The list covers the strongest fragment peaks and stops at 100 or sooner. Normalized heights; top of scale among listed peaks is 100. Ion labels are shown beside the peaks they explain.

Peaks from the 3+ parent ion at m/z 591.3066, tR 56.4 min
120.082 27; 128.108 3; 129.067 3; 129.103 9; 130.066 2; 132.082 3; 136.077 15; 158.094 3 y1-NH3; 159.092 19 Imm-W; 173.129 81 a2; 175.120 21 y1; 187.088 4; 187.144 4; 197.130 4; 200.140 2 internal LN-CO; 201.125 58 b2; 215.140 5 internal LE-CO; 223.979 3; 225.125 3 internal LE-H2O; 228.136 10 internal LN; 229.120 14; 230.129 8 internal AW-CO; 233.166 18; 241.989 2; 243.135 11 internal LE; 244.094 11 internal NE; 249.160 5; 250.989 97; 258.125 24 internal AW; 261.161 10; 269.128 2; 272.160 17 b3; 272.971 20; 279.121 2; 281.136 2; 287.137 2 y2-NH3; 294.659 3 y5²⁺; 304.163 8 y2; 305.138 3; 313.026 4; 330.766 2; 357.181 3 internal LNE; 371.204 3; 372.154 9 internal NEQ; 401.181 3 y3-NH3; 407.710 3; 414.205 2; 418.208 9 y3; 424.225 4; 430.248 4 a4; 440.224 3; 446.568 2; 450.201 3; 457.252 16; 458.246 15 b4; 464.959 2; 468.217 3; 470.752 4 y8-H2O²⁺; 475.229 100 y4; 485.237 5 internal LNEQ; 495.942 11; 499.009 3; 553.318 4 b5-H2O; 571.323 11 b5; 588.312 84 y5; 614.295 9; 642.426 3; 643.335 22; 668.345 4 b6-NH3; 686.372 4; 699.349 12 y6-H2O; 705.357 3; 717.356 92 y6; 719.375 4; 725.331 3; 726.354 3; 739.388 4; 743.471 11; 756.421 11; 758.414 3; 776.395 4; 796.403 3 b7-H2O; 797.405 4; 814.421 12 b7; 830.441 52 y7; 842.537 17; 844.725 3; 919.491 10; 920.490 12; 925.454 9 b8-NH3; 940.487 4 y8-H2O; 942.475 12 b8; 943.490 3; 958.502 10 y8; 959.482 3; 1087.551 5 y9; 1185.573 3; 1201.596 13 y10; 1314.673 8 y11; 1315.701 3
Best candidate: TVAWLNEQLELGNER
Est. probability: 0.99
Alternatives: none
Monoisotopic mass: 1770.8901 Da
Mass error: +4.5 ppm
Matched intensity: 63%
From protein: Dual specificity protein phosphatase 6 (DUSP6, Q16828)
Residues: 19-33
Protein's organism: Homo sapiens
Stretches of unproven order: T1-V2

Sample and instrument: The biological material was derived from Homo sapiens. Peptides were generated by digestion with trypsin. The method of fragmentation was HCD.